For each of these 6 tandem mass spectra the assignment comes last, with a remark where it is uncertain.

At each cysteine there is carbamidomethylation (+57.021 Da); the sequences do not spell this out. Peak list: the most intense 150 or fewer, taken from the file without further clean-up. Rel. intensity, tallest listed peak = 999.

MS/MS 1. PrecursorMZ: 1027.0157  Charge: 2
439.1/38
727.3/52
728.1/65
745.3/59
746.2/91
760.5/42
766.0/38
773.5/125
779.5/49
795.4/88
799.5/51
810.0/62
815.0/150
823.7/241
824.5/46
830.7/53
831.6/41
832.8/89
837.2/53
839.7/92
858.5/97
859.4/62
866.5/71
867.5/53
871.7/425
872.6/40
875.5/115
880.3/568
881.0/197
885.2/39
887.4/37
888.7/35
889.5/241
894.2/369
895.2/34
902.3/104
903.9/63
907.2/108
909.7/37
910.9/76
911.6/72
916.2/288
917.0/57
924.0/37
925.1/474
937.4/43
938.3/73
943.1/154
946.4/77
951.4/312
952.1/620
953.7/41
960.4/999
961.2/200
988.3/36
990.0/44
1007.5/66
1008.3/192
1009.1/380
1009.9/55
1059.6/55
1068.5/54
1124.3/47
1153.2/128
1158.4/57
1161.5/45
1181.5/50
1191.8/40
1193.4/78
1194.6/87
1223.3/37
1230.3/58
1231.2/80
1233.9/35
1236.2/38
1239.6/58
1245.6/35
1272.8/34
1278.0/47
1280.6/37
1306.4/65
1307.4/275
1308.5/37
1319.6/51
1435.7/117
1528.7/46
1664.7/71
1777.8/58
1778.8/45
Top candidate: none found

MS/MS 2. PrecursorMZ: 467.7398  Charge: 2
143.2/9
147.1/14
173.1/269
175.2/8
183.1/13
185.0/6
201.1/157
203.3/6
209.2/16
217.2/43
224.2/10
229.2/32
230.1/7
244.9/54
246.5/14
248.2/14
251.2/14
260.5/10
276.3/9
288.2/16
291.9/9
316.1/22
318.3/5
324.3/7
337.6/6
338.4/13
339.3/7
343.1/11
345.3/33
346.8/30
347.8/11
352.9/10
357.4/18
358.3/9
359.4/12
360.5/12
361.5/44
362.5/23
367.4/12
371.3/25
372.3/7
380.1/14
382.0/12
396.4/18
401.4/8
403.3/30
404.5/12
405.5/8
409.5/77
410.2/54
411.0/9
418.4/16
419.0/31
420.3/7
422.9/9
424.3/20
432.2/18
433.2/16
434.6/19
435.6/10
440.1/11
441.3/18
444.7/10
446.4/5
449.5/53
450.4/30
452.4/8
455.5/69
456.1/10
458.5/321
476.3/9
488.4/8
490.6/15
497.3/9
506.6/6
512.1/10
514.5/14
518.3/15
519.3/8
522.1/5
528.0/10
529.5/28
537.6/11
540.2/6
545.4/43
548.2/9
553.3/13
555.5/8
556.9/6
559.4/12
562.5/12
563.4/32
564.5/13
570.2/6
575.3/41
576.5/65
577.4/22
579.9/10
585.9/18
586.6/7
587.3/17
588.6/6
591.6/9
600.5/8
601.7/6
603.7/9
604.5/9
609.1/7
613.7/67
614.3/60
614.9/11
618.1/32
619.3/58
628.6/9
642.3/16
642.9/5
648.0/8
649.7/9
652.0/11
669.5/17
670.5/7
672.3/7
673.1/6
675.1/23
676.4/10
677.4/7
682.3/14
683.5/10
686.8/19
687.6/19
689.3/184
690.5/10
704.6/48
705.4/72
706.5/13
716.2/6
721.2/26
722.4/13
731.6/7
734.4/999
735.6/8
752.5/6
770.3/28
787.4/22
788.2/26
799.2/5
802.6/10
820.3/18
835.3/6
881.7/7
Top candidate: SLDEELTK
Certainty: probable
Mods: none
Mass error: -0.5 ppm
Explained intensity: 42%
From protein: Uncharacterized protein (OsJ_08332, B9F2X6)
Protein positions: 688-695
What each peak is:
619.3	y5
734.4	y6
201.1	b2
316.1	b3
770.3	b7-H2O
173.1	a2
458.5	parent-H2O^2
735.6	y6 M+1

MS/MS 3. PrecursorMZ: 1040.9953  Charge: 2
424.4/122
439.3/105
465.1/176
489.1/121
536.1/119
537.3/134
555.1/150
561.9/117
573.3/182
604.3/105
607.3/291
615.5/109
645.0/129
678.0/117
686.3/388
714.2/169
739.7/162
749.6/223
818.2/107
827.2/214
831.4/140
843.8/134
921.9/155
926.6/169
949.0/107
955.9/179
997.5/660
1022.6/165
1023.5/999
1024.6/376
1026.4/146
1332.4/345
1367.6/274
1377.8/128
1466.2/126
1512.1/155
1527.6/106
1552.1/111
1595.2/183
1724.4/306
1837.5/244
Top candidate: (-17.03)-QPGQAAAAASMAEAEVEELPK
Certainty: secure
Mods: cyclisation to pyroglutamate on the N-terminus
Mass error: -1.1 ppm
Explained intensity: 28%
From protein: Transcription factor CBF/NF-Y/archaeal histone domain-containing protein (OJ1003_C09.9, Q652Q3)
Protein positions: 18-38
What each peak is:
714.2	y6
1332.4	y12
465.1	b5
536.1	b6
607.3	b7
678.0	b8
1367.6	b15
1724.4	b18
1837.5	b19
1026.4	y9-NH3
1527.6	y15-H2O
818.2	b10-H2O

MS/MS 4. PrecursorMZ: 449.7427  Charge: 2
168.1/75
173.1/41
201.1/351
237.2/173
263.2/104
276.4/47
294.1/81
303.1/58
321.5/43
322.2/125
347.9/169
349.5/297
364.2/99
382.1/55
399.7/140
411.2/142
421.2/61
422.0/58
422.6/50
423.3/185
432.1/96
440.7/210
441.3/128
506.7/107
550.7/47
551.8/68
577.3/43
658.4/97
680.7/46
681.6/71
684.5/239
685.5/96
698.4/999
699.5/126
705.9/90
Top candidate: SLFQTFR
Certainty: uncertain
What each peak is:
322.2	y2
423.3	y3
276.4	y4^2
698.4	y5
201.1	b2
577.3	b5
173.1	a2
440.7	parent-H2O^2
699.5	y5 M+1

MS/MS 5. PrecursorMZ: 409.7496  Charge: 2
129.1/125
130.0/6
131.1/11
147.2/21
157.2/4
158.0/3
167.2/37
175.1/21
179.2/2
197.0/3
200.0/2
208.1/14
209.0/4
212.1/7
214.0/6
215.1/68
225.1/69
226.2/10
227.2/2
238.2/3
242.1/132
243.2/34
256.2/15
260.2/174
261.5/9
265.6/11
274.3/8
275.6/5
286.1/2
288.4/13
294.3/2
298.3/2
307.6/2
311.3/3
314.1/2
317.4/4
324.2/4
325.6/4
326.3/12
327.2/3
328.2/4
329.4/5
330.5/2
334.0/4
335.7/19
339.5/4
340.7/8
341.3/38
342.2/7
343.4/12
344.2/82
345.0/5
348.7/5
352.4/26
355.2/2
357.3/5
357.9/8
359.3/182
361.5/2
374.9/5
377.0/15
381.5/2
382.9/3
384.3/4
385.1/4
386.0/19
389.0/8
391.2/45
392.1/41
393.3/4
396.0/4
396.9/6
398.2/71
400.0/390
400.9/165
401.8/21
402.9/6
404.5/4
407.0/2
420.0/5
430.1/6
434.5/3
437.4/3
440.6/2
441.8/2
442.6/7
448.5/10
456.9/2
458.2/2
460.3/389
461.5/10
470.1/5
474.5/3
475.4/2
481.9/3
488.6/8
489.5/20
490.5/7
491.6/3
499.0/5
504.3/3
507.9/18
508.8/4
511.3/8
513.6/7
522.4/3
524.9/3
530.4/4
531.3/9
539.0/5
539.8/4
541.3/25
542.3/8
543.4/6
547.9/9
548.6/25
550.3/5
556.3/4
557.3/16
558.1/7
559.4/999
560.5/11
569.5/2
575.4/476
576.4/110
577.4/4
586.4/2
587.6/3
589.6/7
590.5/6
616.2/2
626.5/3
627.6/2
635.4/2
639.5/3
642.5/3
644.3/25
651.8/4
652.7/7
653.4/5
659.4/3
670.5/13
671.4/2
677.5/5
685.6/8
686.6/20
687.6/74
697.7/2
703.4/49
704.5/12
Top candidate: MKVTALR
Certainty: probable
Mods: none
Mass error: +0.3 ppm
Explained intensity: 45%
From protein: Os05g0155100 protein (Os05g0155100, Q5WMY3)
Protein positions: 98-104
What each peak is:
175.1	y1
460.3	y4
559.4	y5
687.6	y6
344.2	y6^2
260.2	b2
644.3	b6
242.1	b2-H2O
359.3	y3 or b3
461.5	y4 M+1
560.5	y5 M+1

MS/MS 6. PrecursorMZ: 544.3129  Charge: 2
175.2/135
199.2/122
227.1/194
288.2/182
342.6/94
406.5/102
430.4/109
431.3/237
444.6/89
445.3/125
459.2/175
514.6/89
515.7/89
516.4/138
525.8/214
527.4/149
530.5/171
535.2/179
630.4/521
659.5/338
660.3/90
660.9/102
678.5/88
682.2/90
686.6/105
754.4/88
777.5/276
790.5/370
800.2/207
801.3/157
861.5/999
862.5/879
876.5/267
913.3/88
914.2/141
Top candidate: LLAMEELLR
Certainty: probable
Mods: none
Mass error: +0.5 ppm
Explained intensity: 40%
What each peak is:
175.2	y1
288.2	y2
530.5	y4
659.5	y5
790.5	y6
861.5	y7
431.3	y7^2
227.1	b2
199.2	a2
535.2	parent-H2O^2

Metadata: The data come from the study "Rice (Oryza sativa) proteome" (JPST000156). Origin (species): Oryza sativa. Digestion was done with trypsin. Instrument of acquisition: LTQ Orbitrap. Low-resolution MS/MS; allow 0.5 m/z on fragment masses.